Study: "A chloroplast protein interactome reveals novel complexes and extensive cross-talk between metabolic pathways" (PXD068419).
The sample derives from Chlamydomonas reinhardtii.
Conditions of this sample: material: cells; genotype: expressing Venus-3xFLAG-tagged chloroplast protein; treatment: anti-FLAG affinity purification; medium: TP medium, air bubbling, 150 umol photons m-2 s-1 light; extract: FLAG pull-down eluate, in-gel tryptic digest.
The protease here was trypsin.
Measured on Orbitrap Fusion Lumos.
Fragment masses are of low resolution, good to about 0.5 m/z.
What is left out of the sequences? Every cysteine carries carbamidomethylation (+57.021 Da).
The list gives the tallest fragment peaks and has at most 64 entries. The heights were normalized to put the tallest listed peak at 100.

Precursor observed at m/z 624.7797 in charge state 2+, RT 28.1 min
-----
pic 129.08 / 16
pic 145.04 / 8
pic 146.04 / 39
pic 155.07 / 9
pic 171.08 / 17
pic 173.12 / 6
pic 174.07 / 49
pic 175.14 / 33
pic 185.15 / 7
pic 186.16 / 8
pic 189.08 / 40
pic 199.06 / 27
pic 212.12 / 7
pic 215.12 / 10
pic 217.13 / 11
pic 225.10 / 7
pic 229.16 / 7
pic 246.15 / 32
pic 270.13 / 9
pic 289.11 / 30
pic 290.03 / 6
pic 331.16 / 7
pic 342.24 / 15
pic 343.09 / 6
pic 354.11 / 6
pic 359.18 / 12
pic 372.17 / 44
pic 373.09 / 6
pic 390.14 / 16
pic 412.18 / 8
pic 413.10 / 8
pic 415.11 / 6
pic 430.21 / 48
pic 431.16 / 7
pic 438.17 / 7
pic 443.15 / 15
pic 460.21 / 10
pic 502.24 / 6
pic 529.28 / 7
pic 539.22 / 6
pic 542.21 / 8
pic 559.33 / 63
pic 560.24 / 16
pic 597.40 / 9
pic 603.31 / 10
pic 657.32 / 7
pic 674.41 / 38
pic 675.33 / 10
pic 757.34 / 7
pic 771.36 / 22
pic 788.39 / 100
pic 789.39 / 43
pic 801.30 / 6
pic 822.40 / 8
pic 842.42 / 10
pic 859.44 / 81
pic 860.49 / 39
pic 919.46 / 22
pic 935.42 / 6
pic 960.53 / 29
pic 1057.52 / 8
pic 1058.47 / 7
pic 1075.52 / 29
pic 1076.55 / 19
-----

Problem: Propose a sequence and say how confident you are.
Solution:
1) [Acetyl]-MDTANDEALAR [firm]

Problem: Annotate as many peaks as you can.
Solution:
mz,ion
146.04,a1
174.07,b1
175.14,y1
229.16,y2-NH3
246.15,y2
289.11,b2
342.24,y3-NH3
359.18,y3
372.17,b3-H2O
390.14,b3
412.18,y4-H2O
430.21,y4
431.16,y4 iso1
443.15,b4-H2O
529.28,y10-H2O^2
542.21,y5-NH3
559.33,y5
560.24,y5 iso1
657.32,y6-NH3
674.41,y6
675.33,y6 iso1
771.36,y7-NH3
788.39,y7
789.39,y7 iso1
801.30,b7-H2O
842.42,y8-NH3
859.44,y8
860.49,y8 iso1
960.53,y9
1057.52,y10-H2O or b10-NH3
1075.52,y10
1076.55,y10 iso1

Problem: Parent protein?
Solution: MPN domain-containing protein (CHLRE_03g176651v5, A0A2K3DXF9), residues 1 to 11.

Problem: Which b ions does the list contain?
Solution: b1, b2 and b3.

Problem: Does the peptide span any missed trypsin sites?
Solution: None present.